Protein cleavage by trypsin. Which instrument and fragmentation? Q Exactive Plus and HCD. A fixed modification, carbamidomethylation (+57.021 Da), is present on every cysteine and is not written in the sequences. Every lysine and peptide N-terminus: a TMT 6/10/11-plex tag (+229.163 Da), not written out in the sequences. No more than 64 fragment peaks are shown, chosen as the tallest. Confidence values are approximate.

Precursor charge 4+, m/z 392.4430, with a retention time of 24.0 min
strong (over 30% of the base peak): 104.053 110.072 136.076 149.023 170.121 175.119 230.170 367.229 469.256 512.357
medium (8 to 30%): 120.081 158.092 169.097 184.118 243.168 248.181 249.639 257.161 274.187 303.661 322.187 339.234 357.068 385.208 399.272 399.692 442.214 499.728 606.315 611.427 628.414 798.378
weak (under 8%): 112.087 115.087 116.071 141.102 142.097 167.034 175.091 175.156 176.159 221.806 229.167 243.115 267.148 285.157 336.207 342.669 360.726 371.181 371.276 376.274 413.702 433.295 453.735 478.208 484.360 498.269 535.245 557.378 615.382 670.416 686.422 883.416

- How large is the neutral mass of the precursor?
  The m/z less the proton mass (1.00728), all multiplied by 4, is 1565.743 Da.

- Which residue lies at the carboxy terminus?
  Arginine (R)

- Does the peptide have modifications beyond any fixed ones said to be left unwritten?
  No reportable modification.

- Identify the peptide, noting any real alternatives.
  HMADGGYHFFR
Probability correct: 99%
Lower-ranked matches: none in contention

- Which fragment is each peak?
  y1 (175.119) | y2 (322.187) | y3 (469.256) | y4 (606.315) | y4^2 (303.661) | y6^2 (413.702) | y7 (883.416) | y7^2 (442.214) | y8^2 (499.728) | y9^2 (535.245) | b1 (367.229) | b1^2 (184.118) | b2 (498.269) | b2^2 (249.639) | b3^2 (285.157) | b4^2 (342.669) | b5^2 (371.181) | b6 (798.378) | b6^2 (399.692) | y1-NH3 (158.092) | a1 (339.234) | imm(M) (104.053) | imm(H) (110.072) | imm(R-NH3) (112.087) | imm(F) (120.081) | imm(Y) (136.076) | whole tag (230.170)